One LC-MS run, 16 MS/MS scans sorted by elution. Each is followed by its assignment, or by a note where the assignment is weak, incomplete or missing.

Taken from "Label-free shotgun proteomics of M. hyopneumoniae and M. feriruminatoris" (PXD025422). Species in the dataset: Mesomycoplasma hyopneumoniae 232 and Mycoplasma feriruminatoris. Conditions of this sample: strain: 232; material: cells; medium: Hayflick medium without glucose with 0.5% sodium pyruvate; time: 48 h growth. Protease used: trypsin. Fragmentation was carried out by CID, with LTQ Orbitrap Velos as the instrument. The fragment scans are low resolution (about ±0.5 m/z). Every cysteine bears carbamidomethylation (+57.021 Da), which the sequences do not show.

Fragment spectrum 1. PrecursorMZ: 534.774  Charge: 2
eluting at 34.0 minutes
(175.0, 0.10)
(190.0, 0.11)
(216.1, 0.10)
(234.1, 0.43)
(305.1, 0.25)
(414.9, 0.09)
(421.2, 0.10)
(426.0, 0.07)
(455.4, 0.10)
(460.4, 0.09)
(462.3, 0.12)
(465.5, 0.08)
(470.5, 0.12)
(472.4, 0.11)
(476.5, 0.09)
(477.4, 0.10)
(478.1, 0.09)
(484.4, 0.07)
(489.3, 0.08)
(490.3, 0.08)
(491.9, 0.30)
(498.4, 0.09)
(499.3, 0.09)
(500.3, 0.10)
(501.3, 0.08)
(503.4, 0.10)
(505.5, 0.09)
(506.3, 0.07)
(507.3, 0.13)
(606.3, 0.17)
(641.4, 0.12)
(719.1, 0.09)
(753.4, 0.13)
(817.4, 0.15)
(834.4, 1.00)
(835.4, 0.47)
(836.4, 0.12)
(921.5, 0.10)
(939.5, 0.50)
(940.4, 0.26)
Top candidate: KGEFSGLDSK picked at isotope +1 (prob. 0.99)
Backbone bonds with an ion: 4 of 9
Taxon: Mesomycoplasma hyopneumoniae
Neutral mass: 1067.533 Da (M+1 peak)
Order taken from the database: G2-E3, F4-D8
Labelled peaks:
b8	834.4
y9	939.5
b8+i	835.4
y2	234.1
y9+i	940.4
y6 or b6	606.3
b8-NH3	817.4
y7	753.4
y9^2	470.5
y4 or b4	462.3
b9	921.5

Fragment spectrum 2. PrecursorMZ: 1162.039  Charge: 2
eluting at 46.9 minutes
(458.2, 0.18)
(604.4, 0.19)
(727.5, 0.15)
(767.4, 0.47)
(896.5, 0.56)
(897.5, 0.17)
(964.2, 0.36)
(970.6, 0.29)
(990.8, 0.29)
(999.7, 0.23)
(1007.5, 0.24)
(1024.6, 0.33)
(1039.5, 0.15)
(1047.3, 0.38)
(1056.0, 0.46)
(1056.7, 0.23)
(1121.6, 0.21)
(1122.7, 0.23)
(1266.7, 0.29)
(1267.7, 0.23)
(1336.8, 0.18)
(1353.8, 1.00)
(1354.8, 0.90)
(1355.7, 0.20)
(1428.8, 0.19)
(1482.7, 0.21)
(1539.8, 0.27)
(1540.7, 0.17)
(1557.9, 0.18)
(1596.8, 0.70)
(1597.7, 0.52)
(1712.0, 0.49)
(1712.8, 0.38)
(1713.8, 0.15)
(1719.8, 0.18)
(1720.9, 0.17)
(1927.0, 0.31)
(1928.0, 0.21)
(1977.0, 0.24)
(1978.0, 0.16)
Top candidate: VILASQN[+0.9840]GGESQNQEYQEAEK (prob. 0.95)
Backbone bonds with an ion: 13 of 20
Taxon: Mesomycoplasma hyopneumoniae
Neutral mass: 2322.063 Da
Order taken from the database: V1-I2, S5-Q6, Q12-N13, Q17-E18, A19-K21
Labelled peaks:
y11	1353.8
y11+i	1354.8
y14	1596.8
y7	896.5
y14+i	1597.7
y15	1712.0
y6	767.4
y19^2	1056.0
y19-H2O^2	1047.3
y15+i	1712.8
y17^2	964.2
y8	1024.6
y17	1927.0
y10	1266.7
b10	970.6
y13 or b15-NH3	1539.8
b18	1977.0
y8-NH3	1007.5
y10+i	1267.7
y18^2	999.7
y12	1482.7
y9-NH3	1121.6
y17+i	1928.0
y5	604.4
y4-H2O	458.2
b16	1719.8
b16+i	1720.9
y7+i	897.5
b18+i	1978.0
b7	727.5
b11-H2O	1039.5

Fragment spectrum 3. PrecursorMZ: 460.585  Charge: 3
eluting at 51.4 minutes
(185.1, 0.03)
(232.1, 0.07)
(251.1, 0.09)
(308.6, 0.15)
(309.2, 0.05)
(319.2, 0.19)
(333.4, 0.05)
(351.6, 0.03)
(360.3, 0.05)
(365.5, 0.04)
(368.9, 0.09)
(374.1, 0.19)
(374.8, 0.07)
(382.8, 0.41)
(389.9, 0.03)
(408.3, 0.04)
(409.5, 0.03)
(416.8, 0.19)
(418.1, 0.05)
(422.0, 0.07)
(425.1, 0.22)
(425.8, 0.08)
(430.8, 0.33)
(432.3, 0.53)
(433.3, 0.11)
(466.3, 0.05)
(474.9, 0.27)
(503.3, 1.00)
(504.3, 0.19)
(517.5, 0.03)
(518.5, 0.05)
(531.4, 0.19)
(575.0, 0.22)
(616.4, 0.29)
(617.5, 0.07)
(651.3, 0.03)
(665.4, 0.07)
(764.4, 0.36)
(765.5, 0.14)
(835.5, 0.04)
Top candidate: LHNN[+0.9840]ANVIALSGR (prob. 0.40) / LHNNAN[+0.9840]VIALSGR (prob. 0.35) / LHN[+0.9840]NANVIALSGR (prob. 0.20)
Taxon: Mesomycoplasma hyopneumoniae
Neutral mass: 1378.733 Da
Labelled peaks (first sequence):
y5	503.3
y4	432.3
b7^2	382.8
b7	764.4
y6	616.4
b9^2	474.9
b11^2	575.0
y3	319.2
b10^2	531.4
y5+i	504.3
y6^2	308.6
b7+i	765.5
y4+i	433.3
b2	251.1
y6+i	617.5
y2	232.1
b6	665.4
b6^2	333.4

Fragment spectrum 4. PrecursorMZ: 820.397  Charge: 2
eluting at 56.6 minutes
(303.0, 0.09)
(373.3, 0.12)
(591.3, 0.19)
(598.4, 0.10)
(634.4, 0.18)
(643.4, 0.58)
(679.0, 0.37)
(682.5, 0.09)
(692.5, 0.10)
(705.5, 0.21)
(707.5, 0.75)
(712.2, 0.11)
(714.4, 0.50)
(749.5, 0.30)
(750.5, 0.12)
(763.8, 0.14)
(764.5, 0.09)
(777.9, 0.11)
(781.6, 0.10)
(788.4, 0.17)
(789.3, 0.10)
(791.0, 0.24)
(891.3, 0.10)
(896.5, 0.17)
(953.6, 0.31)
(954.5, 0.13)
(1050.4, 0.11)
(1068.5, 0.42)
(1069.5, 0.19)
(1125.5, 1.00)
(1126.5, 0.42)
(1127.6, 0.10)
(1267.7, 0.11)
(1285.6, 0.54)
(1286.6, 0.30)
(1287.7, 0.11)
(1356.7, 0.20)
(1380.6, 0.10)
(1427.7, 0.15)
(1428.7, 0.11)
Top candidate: IVAACGN[+0.9840]GM[+15.9949]GTSMIIK (prob. 0.95)
Backbone bonds with an ion: 12 of 15
Taxon: Mesomycoplasma hyopneumoniae
Neutral mass: 1638.779 Da
Order taken from the database: I1-V2, S12-M13, I15-K16
Labelled peaks:
y11	1125.5
y12^2	643.4
y12	1285.6
y14^2	714.4
y11+i	1126.5
y10	1068.5
y13^2	679.0
y9	953.6
y12+i	1286.6
y7	749.5
y14-H2O^2	705.5
y13	1356.7
y10+i	1069.5
y5	591.3
y8	896.5
y14	1427.7
y9+i	954.5
y7+i	750.5
y3	373.3
y14+i	1428.7
b13 or y12-H2O	1267.7
b9	891.3
b14	1380.6
y6	692.5

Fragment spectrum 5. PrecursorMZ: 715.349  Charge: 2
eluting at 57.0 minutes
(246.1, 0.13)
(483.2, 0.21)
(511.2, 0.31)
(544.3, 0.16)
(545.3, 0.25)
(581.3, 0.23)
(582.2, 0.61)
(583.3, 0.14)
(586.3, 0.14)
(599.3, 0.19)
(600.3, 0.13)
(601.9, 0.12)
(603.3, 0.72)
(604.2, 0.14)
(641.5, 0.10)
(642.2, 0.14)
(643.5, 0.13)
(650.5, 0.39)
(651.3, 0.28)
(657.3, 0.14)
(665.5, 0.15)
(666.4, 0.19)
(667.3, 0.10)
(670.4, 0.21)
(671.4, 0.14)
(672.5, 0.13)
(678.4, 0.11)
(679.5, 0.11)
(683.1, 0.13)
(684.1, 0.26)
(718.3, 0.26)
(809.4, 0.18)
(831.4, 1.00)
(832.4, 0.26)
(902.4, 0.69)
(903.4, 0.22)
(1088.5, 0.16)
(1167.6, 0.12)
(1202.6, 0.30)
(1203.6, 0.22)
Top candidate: QVNWAIN[+0.9840]NNEAR (prob. 0.70) / QVNWAINN[+0.9840]NEAR (prob. 0.15) / QVNWAINNN[+0.9840]EAR (prob. 0.10)
Taxon: Mesomycoplasma hyopneumoniae
Neutral mass: 1428.683 Da
Labelled peaks (first sequence):
y7	831.4
y5	603.3
y8	902.4
b5-NH3	582.2
b4-NH3	511.2
y10	1202.6
y7+i	832.4
y6	718.3
b5-H2O	581.3
y8+i	903.4
y10+i	1203.6
b5	599.3
b7-H2O	809.4
y9	1088.5
y5-NH3	586.3
y5+i	604.2
b5-NH3+i	583.3
y2	246.1
y10^2	601.9
b10-NH3	1167.6

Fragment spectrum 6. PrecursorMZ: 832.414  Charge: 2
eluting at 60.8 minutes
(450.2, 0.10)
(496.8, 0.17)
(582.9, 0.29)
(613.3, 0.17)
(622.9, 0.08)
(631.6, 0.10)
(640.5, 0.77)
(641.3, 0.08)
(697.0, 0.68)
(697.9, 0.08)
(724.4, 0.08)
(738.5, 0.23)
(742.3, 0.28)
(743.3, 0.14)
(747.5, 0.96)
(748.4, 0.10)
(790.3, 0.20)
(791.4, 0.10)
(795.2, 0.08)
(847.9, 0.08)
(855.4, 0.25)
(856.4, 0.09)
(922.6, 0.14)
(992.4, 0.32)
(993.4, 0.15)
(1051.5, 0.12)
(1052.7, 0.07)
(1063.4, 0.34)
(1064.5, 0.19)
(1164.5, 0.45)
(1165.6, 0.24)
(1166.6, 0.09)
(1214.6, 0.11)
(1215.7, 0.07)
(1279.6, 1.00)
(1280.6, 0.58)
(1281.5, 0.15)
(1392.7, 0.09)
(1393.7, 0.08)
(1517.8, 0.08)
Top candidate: GITIN[+0.9840]TAHIEYSTDK (prob. 0.98)
Backbone bonds with an ion: 11 of 14
Taxon: Mesomycoplasma hyopneumoniae
Neutral mass: 1662.813 Da
Order taken from the database: G1-I2, S12-D14
Labelled peaks:
y11	1279.6
y13^2	747.5
y11^2	640.5
y12^2	697.0
y11+i	1280.6
y10	1164.5
y9	1063.4
y8	992.4
y10^2	582.9
y6	742.3
y7	855.4
y10+i	1165.6
y13-H2O^2	738.5
y9+i	1064.5
y5	613.3
y8^2	496.8
y8+i	993.4
y6+i	743.3
b9	922.6
b10	1051.5
b11	1214.6
y4	450.2
y7+i	856.4
y12	1392.7
b14	1517.8
y6-H2O	724.4
y12+i	1393.7
b10+i	1052.7
b11+i	1215.7

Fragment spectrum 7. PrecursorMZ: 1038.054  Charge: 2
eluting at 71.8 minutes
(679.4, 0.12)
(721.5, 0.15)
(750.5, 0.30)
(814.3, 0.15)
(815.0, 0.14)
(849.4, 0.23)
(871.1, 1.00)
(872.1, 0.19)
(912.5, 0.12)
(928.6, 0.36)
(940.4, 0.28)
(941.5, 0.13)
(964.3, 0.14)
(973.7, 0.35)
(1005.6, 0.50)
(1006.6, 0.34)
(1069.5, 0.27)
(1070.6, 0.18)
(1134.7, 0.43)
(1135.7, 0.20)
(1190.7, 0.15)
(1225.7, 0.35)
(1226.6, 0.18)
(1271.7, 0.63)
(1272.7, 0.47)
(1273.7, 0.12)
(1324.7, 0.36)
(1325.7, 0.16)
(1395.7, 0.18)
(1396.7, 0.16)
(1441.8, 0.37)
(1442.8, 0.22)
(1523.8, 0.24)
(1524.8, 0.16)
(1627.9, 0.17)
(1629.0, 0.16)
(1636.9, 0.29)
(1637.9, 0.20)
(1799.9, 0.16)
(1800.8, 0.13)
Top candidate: FADIGEGLHEGVVAQIYKK picked at isotope +1 (prob. 0.99)
Backbone bonds with an ion: 14 of 18
Taxon: Mesomycoplasma hyopneumoniae
Neutral mass: 2074.093 Da (M+1 peak)
Order taken from the database: G5-E6, G7-L8, G11-V12
Labelled peaks:
y16^2	871.1
y11	1271.7
y9	1005.6
y11+i	1272.7
y10	1134.7
y13	1441.8
b13	1324.7
y17^2	928.6
b12	1225.7
y9+i	1006.6
y6	750.5
b16	1636.9
b9	940.4
b10	1069.5
b15	1523.8
y7	849.4
y13+i	1442.8
y10+i	1135.7
b16+i	1637.9
b10+i	1070.6
b14	1395.7
b12+i	1226.6
y15	1627.9
y15+i	1629.0
b13+i	1325.7
b17	1799.9
b14+i	1396.7
b15+i	1524.8
y13^2	721.5
y15^2	814.3
y18^2	964.3
b17+i	1800.8
b9+i	941.5
y5	679.4
a9	912.5

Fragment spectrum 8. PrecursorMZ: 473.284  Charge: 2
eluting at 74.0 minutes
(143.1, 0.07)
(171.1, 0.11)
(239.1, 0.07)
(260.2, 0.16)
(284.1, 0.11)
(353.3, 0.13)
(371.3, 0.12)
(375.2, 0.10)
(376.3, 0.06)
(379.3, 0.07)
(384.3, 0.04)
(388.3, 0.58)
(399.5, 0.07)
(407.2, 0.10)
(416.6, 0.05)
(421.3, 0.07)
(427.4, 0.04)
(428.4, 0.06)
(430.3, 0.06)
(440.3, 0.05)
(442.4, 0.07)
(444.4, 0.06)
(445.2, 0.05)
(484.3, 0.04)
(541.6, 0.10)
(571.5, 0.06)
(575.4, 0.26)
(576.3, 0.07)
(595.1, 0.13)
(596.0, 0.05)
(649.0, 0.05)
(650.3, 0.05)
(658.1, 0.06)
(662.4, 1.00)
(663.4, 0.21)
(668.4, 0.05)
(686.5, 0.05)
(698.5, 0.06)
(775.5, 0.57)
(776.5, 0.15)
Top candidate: GLISLSDIK (prob. 0.99)
Backbone bonds with an ion: 6 of 8
Taxon: Mesomycoplasma hyopneumoniae
Neutral mass: 944.553 Da
Cleavage: one end was not made by the enzyme
Order taken from the database: G1-L2, I8-K9
Labelled peaks:
y6	662.4
y7^2	388.3
y7	775.5
y5	575.4
y6+i	663.4
y2	260.2
y7+i	776.5
b4-H2O	353.3
b4	371.3
b2	171.1
b3	284.1
y3	375.2
y5+i	576.3
a2	143.1
y4-H2O	444.4
b6	571.5
b7	686.5
b7-H2O	668.4
b5	484.3

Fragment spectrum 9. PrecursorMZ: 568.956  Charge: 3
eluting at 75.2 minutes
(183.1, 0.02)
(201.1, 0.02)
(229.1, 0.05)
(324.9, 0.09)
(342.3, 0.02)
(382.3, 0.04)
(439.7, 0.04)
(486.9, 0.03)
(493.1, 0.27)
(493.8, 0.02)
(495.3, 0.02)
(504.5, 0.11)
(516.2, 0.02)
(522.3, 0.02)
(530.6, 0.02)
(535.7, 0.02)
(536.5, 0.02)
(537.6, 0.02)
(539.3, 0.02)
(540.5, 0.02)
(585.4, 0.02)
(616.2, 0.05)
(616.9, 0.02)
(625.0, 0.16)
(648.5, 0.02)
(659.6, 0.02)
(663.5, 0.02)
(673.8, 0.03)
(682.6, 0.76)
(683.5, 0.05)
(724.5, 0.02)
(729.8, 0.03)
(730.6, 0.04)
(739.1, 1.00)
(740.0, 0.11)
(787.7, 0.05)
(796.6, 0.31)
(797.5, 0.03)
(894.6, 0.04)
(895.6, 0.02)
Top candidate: LDLN[+0.9840]QIEDDGIFRR (prob. 0.85) / LDLNQ[+0.9840]IEDDGIFRR (prob. 0.15)
Backbone bonds with an ion: 8 of 13
Taxon: Mesomycoplasma hyopneumoniae
Neutral mass: 1703.846 Da
Order taken from the database: Q5-I6, G10-R14
Labelled peaks (first sequence):
y12^2	739.1
y11^2	682.6
y13^2	796.6
y12^3	493.1
y10^2	625.0
y8^2	504.5
y5^2	324.9
b2	229.1
y6^2	382.3
y7^2	439.7
y12-H2O^2	729.8
y5	648.5
a2	201.1
y8-H2O^2	495.3

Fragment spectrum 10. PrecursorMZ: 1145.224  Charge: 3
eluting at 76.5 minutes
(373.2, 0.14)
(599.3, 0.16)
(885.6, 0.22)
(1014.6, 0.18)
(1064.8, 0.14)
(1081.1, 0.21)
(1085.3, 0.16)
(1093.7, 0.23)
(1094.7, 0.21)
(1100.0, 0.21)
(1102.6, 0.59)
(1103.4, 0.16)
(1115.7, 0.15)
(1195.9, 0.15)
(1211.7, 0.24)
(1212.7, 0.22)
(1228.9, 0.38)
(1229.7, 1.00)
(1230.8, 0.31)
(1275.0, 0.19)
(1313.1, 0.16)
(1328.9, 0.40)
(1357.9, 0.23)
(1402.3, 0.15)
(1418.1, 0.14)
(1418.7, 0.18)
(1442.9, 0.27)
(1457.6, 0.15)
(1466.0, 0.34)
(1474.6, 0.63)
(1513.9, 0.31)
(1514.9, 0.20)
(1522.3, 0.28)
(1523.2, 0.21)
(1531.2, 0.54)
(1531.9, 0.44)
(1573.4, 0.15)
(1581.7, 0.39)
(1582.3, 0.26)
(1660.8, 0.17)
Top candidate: ITSYGQHATGIVEGDEN[+0.9840]FANVNTENTAILTPR (prob. 0.75) / ITSYGQHATGIVEGDENFAN[+0.9840]VNTENTAILTPR (prob. 0.10)
Taxon: Mesomycoplasma hyopneumoniae
Neutral mass: 3432.650 Da
Labelled peaks (first sequence):
y11	1229.7
b28^2	1474.6
b29^2	1531.2
y12	1328.9
b30^2	1581.7
b28-H2O^2	1466.0
y11+i	1230.8
y14	1513.9
b29-H2O^2	1522.3
y13	1442.9
b12-NH3 or y11-H2O	1211.7
b13	1357.9
y8	885.6
y14+i	1514.9
b24^2	1275.0
y9	1014.6
y31^2	1660.8
y10	1115.7
b27^2	1418.1

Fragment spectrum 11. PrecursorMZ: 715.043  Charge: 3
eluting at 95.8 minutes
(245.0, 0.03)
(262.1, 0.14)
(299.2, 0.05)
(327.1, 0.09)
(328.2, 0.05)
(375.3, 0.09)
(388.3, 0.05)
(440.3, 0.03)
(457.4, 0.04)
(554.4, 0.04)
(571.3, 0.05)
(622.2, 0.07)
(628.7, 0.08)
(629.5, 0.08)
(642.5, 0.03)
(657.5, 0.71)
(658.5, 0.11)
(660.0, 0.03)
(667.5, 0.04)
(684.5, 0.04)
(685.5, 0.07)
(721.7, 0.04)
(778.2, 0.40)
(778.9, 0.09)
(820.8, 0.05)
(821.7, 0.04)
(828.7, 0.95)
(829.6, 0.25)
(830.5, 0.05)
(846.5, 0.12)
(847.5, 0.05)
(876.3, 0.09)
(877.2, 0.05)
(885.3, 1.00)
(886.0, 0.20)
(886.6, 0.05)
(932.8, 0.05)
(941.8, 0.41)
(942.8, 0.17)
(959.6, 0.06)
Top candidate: FNILTLQGPSLIGFHNN[+0.9840]EK (prob. 0.45) / FNILTLQGPSLIGFHN[+0.9840]NEK (prob. 0.45)
Taxon: Mesomycoplasma hyopneumoniae
Neutral mass: 2142.107 Da
Labelled peaks (first sequence):
y16^2	885.3
y15^2	828.7
y12^2	657.5
y17^2	941.8
y14^2	778.2
b2	262.1
y7	846.5
b3	375.3
y16-H2O^2	876.3
b6-NH3	685.5
y8	959.6
y7+i	847.5
b6-H2O	684.5
y13^2	721.7
y5	642.5

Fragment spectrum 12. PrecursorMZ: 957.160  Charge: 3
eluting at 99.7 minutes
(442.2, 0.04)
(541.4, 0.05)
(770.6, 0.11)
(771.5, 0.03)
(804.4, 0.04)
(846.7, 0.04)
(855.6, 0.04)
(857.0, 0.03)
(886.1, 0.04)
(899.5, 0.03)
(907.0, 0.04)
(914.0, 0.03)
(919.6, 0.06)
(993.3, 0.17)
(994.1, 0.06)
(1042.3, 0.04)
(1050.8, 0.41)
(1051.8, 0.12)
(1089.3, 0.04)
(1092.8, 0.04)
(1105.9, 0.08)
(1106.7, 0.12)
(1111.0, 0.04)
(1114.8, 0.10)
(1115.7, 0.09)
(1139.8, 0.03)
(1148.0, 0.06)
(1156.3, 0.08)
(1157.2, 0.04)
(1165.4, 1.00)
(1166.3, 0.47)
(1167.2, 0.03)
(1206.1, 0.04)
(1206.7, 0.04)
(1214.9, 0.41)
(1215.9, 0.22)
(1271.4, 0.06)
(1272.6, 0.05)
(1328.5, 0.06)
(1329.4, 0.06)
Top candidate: ITNLVTQN[+0.9840]AGFAVGHQQMLSLFTSYK (prob. 0.35) / ITNLVTQ[+0.9840]NAGFAVGHQQMLSLFTSYK (prob. 0.15) / ITNLVTQNAGFAVGHQQ[+0.9840]MLSLFTSYK (prob. 0.15) / ITNLVTQNAGFAVGHQ[+0.9840]QMLSLFTSYK (prob. 0.15)
Neutral mass: 2868.458 Da
Labelled peaks (first sequence):
y21^2	1165.4
y22^2	1214.9
y19^2	1050.8
y18^2	993.3
b7 or y13^2	770.6
y20^2	1114.8
y23^2	1271.4
b5	541.4
b4	442.2
y15^2	855.6

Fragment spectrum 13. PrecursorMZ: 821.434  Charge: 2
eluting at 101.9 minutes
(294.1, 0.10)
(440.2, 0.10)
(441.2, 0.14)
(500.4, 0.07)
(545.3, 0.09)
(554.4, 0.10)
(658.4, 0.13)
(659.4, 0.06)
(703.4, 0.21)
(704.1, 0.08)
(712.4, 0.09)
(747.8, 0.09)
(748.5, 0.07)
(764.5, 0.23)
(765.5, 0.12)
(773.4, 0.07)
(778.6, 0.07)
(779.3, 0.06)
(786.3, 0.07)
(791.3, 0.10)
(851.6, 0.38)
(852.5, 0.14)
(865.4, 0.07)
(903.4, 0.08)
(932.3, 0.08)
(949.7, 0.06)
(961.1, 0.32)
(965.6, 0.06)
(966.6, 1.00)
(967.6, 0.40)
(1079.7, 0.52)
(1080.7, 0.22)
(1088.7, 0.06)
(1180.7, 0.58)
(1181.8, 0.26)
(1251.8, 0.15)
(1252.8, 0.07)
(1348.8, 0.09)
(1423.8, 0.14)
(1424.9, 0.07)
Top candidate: FAN[+0.9840]GATIDSPILFFK (prob. 0.95)
Backbone bonds with an ion: 10 of 14
Taxon: Mesomycoplasma hyopneumoniae
Neutral mass: 1640.853 Da
Order taken from the database: F1-A2, N3-G4, P10-I11, F14-K15
Labelled peaks:
y8	966.6
y10	1180.7
y9	1079.7
y8+i	967.6
y7	851.6
y10+i	1181.8
y6	764.5
y9+i	1080.7
y13-H2O^2	703.4
y11	1251.8
y3	441.2
y7+i	852.5
y13	1423.8
b7-H2O	658.4
y6+i	765.5
b8	791.3
y2	294.1
y4	554.4
b6-H2O	545.3
y13^2	712.4
b13	1348.8
y13+i	1424.9
y11+i	1252.8
b8-H2O	773.4
b11	1088.7

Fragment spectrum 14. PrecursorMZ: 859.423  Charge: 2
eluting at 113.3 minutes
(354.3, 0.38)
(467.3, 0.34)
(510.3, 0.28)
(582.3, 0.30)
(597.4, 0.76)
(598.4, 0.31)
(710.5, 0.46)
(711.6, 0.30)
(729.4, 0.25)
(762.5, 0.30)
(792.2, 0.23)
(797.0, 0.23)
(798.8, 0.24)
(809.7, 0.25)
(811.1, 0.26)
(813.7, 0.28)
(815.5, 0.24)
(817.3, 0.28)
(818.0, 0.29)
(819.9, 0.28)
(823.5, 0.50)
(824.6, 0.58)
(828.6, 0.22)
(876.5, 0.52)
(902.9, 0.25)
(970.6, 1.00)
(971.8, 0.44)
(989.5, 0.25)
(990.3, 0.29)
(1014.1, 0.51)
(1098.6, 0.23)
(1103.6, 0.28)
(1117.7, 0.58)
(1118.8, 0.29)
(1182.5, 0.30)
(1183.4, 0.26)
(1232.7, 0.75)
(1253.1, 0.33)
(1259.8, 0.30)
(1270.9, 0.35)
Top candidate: EQNLDFFLLSFTDK picked at isotope +1 (prob. 0.90)
Backbone bonds with an ion: 7 of 13
Taxon: Mesomycoplasma hyopneumoniae
Neutral mass: 1716.831 Da (M+1 peak)
Order taken from the database: E1-L4, F11-K14
Labelled peaks:
y8	970.6
y5	597.4
y10	1232.7
y9	1117.7
y7	823.5
y6	710.5
y8+i	971.8
b3-H2O	354.3
b4-H2O	467.3
y5+i	598.4
b5-H2O	582.3
y9+i	1118.8
y4	510.3
b9-NH3	1103.6
b8-H2O	989.5
b6-H2O	729.4

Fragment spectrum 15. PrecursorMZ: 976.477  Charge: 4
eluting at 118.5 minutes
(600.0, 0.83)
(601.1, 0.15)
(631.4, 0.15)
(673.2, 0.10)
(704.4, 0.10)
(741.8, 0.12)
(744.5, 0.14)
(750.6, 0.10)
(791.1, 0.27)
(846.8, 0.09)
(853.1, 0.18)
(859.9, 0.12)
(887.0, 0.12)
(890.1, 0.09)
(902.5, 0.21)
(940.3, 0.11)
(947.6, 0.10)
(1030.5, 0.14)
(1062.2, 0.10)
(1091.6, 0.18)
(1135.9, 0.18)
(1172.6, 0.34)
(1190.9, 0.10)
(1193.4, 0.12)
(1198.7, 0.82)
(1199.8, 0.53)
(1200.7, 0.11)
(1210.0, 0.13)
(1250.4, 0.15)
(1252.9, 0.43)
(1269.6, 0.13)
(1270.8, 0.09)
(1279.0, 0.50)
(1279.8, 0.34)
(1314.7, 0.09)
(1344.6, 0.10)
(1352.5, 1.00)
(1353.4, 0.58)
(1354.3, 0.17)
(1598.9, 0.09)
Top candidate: DTLAGHLEMMGIETVKPSPNFDDGFPDELINELQK picked at isotope +2 (prob. 0.50) / DTLAGHLEMMGIETVKPSPN[+0.9840]FDDGFPDELINELQK picked at isotope +1 (prob. 0.35)
Taxon: Mesomycoplasma hyopneumoniae
Neutral mass: 3901.879 Da (M+2 peak)
Labelled peaks (first sequence):
b25^2	1352.5
y10^2	600.0
y10	1198.7
y10+i	1199.8
b24^2	1279.0
b24^3	853.1
y5	631.4
b23^2	1250.4
y6	744.5
y18-H2O^2	1030.5
b12	1269.6
b33^3	1210.0
b14^2	750.6
b15	1598.9

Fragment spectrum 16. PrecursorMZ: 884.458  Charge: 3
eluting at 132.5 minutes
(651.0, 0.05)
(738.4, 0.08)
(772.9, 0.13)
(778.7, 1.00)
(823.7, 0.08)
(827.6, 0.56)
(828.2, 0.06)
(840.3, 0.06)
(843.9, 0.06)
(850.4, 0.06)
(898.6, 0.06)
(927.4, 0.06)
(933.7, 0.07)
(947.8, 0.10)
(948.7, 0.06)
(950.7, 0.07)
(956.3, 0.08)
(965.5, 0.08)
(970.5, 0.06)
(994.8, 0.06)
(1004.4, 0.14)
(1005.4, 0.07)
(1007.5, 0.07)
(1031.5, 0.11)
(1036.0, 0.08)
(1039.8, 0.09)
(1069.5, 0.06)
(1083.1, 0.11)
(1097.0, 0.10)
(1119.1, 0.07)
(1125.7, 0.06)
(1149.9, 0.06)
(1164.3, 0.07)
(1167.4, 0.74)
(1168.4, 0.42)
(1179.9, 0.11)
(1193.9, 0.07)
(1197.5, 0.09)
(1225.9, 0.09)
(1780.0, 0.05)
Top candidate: GLFPASAIFTTDLHSLGQFIQDGSK picked at isotope +1 (prob. 0.85)
Backbone bonds with an ion: 7 of 24
Taxon: Mesomycoplasma hyopneumoniae
Neutral mass: 2650.352 Da (M+1 peak)
Order taken from the database: G1-F3, P4-A5, F9-T10, D12-K25
Labelled peaks:
y22^3	778.7
y22^2	1167.4
y23^3 or b16-H2O^2	827.6
y18^2	1004.4
y14^2	772.9
y20^2	1083.1
y17^2	947.8
y19^2	1039.8
y15^2	823.7